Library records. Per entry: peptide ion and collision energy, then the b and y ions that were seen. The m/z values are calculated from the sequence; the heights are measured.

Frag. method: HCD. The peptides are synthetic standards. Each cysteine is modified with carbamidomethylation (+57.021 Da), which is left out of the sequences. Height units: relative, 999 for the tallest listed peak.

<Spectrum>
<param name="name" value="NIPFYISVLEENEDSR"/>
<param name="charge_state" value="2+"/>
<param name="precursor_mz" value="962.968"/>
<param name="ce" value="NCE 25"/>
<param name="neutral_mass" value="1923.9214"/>
<MZ>175.119 228.134 262.151 325.187 377.178 472.255 506.221 620.263 635.319 727.344 748.403 749.306 835.435 849.404 878.349 905.947 934.503 991.433 1047.587 1090.501 1177.533 1290.617 1453.681 1600.749 1697.802</MZ>
<relInt>20 140 80 30 30 20 20 90 80 20 100 120 10 999 290 10 30 420 20 140 450 190 130 40 290</relInt>
<ann>"y1" "b2" "y2" "b3" "y3" "b4" "y4" "y5" "b5" "y12++" "b6" "y6" "b7" "y14++" "y7" "y15++" "b8" "y8" "b9" "y9" "y10" "y11" "y12" "y13" "y14"</ann>
</Spectrum>

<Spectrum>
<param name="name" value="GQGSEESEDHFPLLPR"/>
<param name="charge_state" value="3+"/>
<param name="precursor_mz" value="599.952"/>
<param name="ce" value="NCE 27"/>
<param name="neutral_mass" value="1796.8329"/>
<MZ>186.087 243.109 272.172 298.200 385.256 440.264 497.777 498.340 595.393 605.814 670.336 734.857 742.461 778.373 806.884 879.520</MZ>
<relInt>150 20 50 40 20 20 20 10 250 110 100 110 70 120 999 20</relInt>
<ann>"b2" "b3" "y2" "y5++" "y3" "y7++" "y8++" "y4" "y5" "y10++" "y11++" "y12++" "y6" "y13++" "y14++" "y7"</ann>
</Spectrum>

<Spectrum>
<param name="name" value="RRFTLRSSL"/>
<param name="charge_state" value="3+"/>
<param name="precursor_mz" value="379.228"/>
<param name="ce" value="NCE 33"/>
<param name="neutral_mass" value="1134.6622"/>
<MZ>132.102 157.108 219.134 230.643 281.166 337.708 415.759 459.275 462.267 490.288 502.791 575.351 674.410 676.399 823.467</MZ>
<relInt>925 518 259 74 148 333 259 444 999 111 111 629 74 555 407</relInt>
<ann>"y1" "b2++" "y2" "b3++" "b4++" "b5++" "b6++" "b7++" "y4" "y8++" "b8++" "y5" "b5" "y6" "y7"</ann>
</Spectrum>

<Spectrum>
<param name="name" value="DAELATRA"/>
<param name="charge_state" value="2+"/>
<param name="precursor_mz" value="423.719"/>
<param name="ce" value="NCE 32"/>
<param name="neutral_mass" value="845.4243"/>
<MZ>187.071 209.624 246.156 266.166 316.114 347.204 418.241 429.198 531.325 660.367 731.405</MZ>
<relInt>559 20 50 10 250 330 999 10 899 529 10</relInt>
<ann>"b2" "y4++" "y2" "y5++" "b3" "y3" "y4" "b4" "y5" "y6" "y7"</ann>
</Spectrum>

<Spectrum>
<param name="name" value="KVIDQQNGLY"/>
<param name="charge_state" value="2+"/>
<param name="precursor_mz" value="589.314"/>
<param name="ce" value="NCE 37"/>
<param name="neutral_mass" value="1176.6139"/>
<MZ>182.081 228.171 292.674 295.165 341.255 356.703 413.725 442.235 456.282 584.340 712.399 722.347 826.442 883.463 996.547</MZ>
<relInt>999 110 40 80 370 20 30 210 240 140 210 20 40 340 40</relInt>
<ann>"y1" "b2" "b5++" "y2" "b3" "b6++" "b7++" "b8++" "b4" "b5" "b6" "y6" "b7" "b8" "b9"</ann>
</Spectrum>

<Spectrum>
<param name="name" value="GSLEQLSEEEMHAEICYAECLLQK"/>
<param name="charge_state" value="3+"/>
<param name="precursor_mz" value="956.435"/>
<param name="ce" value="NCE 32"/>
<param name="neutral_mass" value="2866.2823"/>
<MZ>145.061 147.113 258.145 275.171 387.187 388.255 501.340 515.246 592.776 628.330 661.370 685.798 790.413 817.887 844.405 861.450 883.407 922.396 947.928 1003.927 1012.450 1024.513 1039.446 1076.971 1102.490 1103.967 1120.487 1177.029 1184.544 1233.530 1241.058 1297.066 1297.628 1305.580 1370.589 1426.671 1497.708 1570.669 1634.766 1765.807 1894.850</MZ>
<relInt>91 208 882 467 532 506 234 234 65 208 402 26 324 415 26 467 169 26 117 65 234 415 78 208 26 26 999 636 610 272 143 156 428 117 26 350 376 52 169 39 26</relInt>
<ann>"b2" "y1" "b3" "y2" "b4" "y3" "y4" "b5" "y9++" "b6" "y5" "b12++" "y6" "y13++" "b8" "y7" "y14++" "b16++" "y15++" "b17++" "y16++" "y8" "b18++" "y17++" "b10" "b19++" "y18++" "y19++" "y9" "b11" "y20++" "b22++" "y10" "y21++" "b12" "y11" "y12" "b14" "y13" "y14" "y15"</ann>
</Spectrum>